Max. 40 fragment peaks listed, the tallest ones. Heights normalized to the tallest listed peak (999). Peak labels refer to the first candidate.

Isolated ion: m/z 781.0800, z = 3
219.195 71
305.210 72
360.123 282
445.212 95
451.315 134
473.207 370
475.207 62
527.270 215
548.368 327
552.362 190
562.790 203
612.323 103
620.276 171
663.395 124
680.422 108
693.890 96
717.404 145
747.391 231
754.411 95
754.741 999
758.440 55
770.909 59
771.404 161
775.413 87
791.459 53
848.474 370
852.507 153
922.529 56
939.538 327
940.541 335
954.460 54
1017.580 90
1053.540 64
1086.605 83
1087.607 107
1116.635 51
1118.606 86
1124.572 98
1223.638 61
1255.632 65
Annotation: 305.210 whole tag, 451.315 y1, 548.368 y2, 663.395 y3, 775.413 prec-NH3^3, 791.459 y4, 848.474 y5, 954.460 b5, 1053.540 b6, 1118.606 y8, 1124.572 b7, 1223.638 b8
Top hit: [iTRAQ8plex]-VM[Dioxidation]C[Carbamidomethyl]LNVAVGNVGQDPK[iTRAQ8plex]
Match confidence: 0.85
Alternatives: something else - 0.15
Elemental formula: C85[13C]14H169N27[15N]2O31S2; Share of listed intensity explained: 24%; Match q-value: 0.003; From protein: Ribosomal protein (PTTT1_LOCUS25626, A0A8J9X2Z5); Taxon: Phaeodactylum tricornutum

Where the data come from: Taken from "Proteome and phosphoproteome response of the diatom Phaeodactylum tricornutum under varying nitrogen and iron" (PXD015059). Organism: Phaeodactylum tricornutum. Sample conditions: material: cells. Digestion was done with trypsin. Which instrument? LTQ Orbitrap Velos.